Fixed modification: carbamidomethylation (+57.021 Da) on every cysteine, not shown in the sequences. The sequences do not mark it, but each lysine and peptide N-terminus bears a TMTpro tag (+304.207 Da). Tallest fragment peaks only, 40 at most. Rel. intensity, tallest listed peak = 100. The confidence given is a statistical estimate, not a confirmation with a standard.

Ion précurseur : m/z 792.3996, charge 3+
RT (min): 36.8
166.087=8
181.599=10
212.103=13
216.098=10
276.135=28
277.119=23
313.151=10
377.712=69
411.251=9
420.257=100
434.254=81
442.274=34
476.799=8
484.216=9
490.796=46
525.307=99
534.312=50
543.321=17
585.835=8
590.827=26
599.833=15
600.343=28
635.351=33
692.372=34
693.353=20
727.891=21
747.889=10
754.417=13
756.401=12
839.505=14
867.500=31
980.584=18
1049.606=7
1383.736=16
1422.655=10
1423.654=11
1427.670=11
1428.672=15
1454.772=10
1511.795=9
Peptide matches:
* HTGPGILSMANAGPNTNGSQF - 0.99
Mods: only the fixed ones; Theoretical neutral mass: 2374.1660 Da; Share of listed intensity explained: 80%; Bonds covered: 13 of 20; Species: Mus musculus; Precursor neutral mass: 2374.177 Da; Stretches of unproven order: P4-G5, P14-Q20
Peak assignments:
- 166.087: y1
- 212.103: PN internal
- 216.098: NT internal
- 276.135: y2-18
- 277.119: y2-17
- 313.151: PNT internal
- 377.712: b5(2+)
- 434.254: b6(2+)
- 442.274: b1
- 484.216: PNTNG internal
- 490.796: b7(2+)
- 525.307: b2-18
- 534.312: b8(2+)
- 543.321: b2
- 590.827: b9-18(2+)
- 599.833: b9(2+)
- 600.343: b3
- 635.351: b10(2+)
- 692.372: b11(2+)
- 727.891: b12(2+)
- 747.889: b13-17(2+)
- 754.417: b5
- 756.401: b13(2+)
- 839.505: a6
- 867.500: b6
- 980.584: b7
- 1049.606: b8-18
- 1383.736: b11
- 1454.772: b12
- 1511.795: b13

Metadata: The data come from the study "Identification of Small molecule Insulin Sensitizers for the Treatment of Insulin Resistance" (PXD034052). Sample from Mus musculus. Recorded for this sample: multiplex: pooled TMTpro-16plex channels of mixed experimental conditions. Digestion of the proteins employed trypsin. Fragmentation: HCD; instrument: Orbitrap Eclipse.